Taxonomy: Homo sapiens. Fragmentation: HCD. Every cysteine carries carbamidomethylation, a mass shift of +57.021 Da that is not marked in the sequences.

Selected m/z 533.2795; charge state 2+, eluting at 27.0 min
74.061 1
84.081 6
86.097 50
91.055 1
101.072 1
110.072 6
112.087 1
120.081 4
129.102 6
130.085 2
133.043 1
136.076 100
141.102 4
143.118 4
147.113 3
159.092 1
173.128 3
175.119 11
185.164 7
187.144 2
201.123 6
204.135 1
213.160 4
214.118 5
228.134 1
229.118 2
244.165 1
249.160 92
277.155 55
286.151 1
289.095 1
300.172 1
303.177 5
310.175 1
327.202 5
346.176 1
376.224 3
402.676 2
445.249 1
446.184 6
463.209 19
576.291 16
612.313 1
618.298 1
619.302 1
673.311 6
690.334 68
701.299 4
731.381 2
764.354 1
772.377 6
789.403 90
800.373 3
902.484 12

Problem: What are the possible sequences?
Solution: YLVNLCQR
How sure: 0.99
Competing matches: none close

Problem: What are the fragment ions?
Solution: imm L/I 86.097 | imm Q 101.072 | imm R-NH3 112.087 | imm C(cam) 133.043 | imm Y 136.076 | y1 175.119 | internal LV-CO 185.164 | internal LV 213.160 | internal VN 214.118 | internal NL 228.134 | a2 249.160 | b2 277.155 | y2-NH3 286.151 | internal CQ 289.095 | y2 303.177 | internal LVN 327.202 | b3 376.224 | y3-NH3 446.184 | y3 463.209 | y4 576.291 | y5-NH3 673.311 | y5 690.334 | y6-NH3 772.377 | y6 789.403 | y7 902.484

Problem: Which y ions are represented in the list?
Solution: y1, y2, y3, y4, y5, y6 and y7.

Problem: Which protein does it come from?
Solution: E3 ubiquitin-protein ligase RNF213 (RNF213, Q63HN8), residues 675 to 682.